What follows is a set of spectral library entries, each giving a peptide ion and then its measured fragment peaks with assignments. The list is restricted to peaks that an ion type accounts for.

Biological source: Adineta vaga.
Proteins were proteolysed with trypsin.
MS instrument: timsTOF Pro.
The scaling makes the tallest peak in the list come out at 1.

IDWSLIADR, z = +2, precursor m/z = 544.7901
674.385 = 1.00 "y6+"
860.466 = 0.56 "y7+"
587.351 = 0.49 "y5+"
975.490 = 0.48 "y8+"
474.268 = 0.30 "y4+"
361.185 = 0.14 "y3+"
502.232 = 0.06 "b4+"
842.457 = 0.04 "y7-H2O+"
344.158 = 0.04 "y3-NH3+"
274.121 = 0.04 "internal-WS"
422.225 = 0.04 "y7-NH3++"
484.219 = 0.04 "b4-H2O+"
314.208 = 0.03 "internal-SLI"
656.374 = 0.03 "y6-H2O+"
415.197 = 0.03 "b3+"
273.118 = 0.03 "y2-NH3+"
229.119 = 0.02 "b2+"
615.316 = 0.02 "b5+"
387.201 = 0.02 "a3+"
Confidence: 0.99

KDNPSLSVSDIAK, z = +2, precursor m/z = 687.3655
1016.566 = 1.00 "y10+"
719.395 = 0.94 "y7+"
1043.503 = 0.64 "b10+"
678.855 = 0.56 "parent-NH3++"
742.368 = 0.40 "b7+"
832.475 = 0.39 "y8+"
919.510 = 0.35 "y9+"
1245.636 = 0.32 "y12+"
655.345 = 0.31 "b6+"
508.787 = 0.31 "y10++"
1026.489 = 0.30 "b10-NH3+"
632.363 = 0.29 "y6+"
331.232 = 0.29 "y3+"
358.174 = 0.27 "b3+"
902.490 = 0.26 "y9-NH3+"
678.360 = 0.24 "parent-H2O++"
1130.609 = 0.24 "y11+"
1025.497 = 0.22 "b10-H2O+"
841.430 = 0.19 "b8+"
533.290 = 0.17 "y5+"
Confidence: 0.99

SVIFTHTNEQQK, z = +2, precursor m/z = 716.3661
884.423 = 1.00 "y7+"
623.316 = 0.89 "y10++"
985.470 = 0.80 "y8+"
707.858 = 0.74 "parent-NH3++"
747.363 = 0.69 "y6+"
566.774 = 0.61 "y9++"
707.360 = 0.50 "parent-H2O++"
1132.537 = 0.48 "y9+"
300.192 = 0.46 "b3+"
646.317 = 0.33 "y5+"
493.239 = 0.32 "y8++"
614.309 = 0.29 "y10-H2O++"
1157.558 = 0.26 "b10+"
685.366 = 0.19 "b6+"
730.335 = 0.18 "y6-NH3+"
1029.501 = 0.17 "b9+"
1245.624 = 0.17 "y10+"
672.852 = 0.16 "y11++"
442.718 = 0.15 "y7++"
558.261 = 0.14 "y9-NH3++"
548.308 = 0.14 "b5+"
657.377 = 0.14 "a6+"
447.261 = 0.13 "b4+"
786.417 = 0.12 "b7+"
557.768 = 0.12 "y9-H2O++"
258.145 = 0.12 "y2-NH3+"
530.298 = 0.11 "b5-H2O+"
1285.612 = 0.10 "b11+"
386.206 = 0.10 "y3-NH3+"
579.283 = 0.10 "b10++"
532.271 = 0.09 "y4+"
729.348 = 0.09 "y6-H2O+"
385.218 = 0.09 "y3-H2O+"
1114.534 = 0.08 "y9-H2O+"
866.408 = 0.08 "y7-H2O+"
403.232 = 0.07 "y3+"
667.351 = 0.07 "b6-H2O+"
Confidence: 0.99

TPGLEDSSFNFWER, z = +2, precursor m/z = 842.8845
792.864 = 1.00 "y13++ isotope"
792.360 = 0.94 "y13++"
834.379 = 0.44 "parent-NH3++"
498.257 = 0.43 "b5+"
1187.512 = 0.39 "y9+"
1316.555 = 0.36 "y10+"
1072.488 = 0.35 "y8+"
369.217 = 0.30 "b4+"
985.454 = 0.28 "y7+"
613.284 = 0.28 "b6+"
341.220 = 0.23 "a4+"
490.243 = 0.23 "y3+"
898.424 = 0.22 "y6+"
637.313 = 0.20 "y4+"
833.877 = 0.18 "parent-H2O++"
512.235 = 0.14 "internal-PGLED"
700.316 = 0.12 "b7+"
304.159 = 0.11 "y2+"
784.356 = 0.11 "y13-H2O++ 2nd isotope"
256.131 = 0.11 "b3+"
470.259 = 0.11 "a5+"
769.339 = 0.08 "b8-H2O+"
595.272 = 0.08 "b6-H2O+"
934.420 = 0.08 "b9+"
735.328 = 0.08 "y12-NH3++"
743.841 = 0.08 "y12++"
783.860 = 0.07 "y13-H2O++ isotope"
480.244 = 0.07 "b5-H2O+"
783.357 = 0.06 "y13-H2O++"
397.209 = 0.06 "internal-PGLE"
1048.462 = 0.05 "b10+"
1299.541 = 0.05 "y10-NH3+"
Confidence: 0.99

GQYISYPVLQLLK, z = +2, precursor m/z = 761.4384
810.546 = 1.00 "y7+"
1060.641 = 0.96 "y9+"
349.152 = 0.42 "b3+"
1173.726 = 0.37 "y10+"
973.609 = 0.34 "y8+"
614.423 = 0.15 "y5+"
501.341 = 0.14 "y4+"
664.443 = 0.11 "internal-PVLQLL"
551.352 = 0.09 "internal-PVLQL"
332.123 = 0.07 "b3-NH3+"
373.280 = 0.06 "y3+"
310.212 = 0.06 "internal-PVL"
484.319 = 0.06 "y4-NH3+"
483.328 = 0.05 "y4-H2O+"
277.155 = 0.04 "internal-YI"
364.188 = 0.04 "internal-YIS"
438.270 = 0.04 "internal-PVLQ"
355.236 = 0.04 "internal-LQL"
712.331 = 0.04 "b6+"
587.363 = 0.04 "y10++"
1042.623 = 0.04 "y9-H2O+"
462.237 = 0.03 "b4+"
Confidence: 0.99